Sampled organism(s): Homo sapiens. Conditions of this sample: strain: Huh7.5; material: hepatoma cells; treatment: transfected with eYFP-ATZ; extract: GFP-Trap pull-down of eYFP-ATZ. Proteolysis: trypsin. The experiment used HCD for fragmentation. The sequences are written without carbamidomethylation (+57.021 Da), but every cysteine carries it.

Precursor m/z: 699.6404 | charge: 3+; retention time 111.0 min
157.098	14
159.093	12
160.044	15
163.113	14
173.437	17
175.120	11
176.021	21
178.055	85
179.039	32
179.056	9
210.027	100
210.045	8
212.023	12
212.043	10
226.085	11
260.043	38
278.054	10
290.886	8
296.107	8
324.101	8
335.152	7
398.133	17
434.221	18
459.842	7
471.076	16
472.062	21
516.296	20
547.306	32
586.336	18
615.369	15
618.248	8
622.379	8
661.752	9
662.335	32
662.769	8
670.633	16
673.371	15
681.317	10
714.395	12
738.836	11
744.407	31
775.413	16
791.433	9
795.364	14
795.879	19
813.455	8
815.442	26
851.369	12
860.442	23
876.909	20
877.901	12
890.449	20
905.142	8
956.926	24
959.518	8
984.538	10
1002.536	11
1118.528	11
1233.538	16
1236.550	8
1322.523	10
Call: no confident match
Observed mass: 2095.899 Da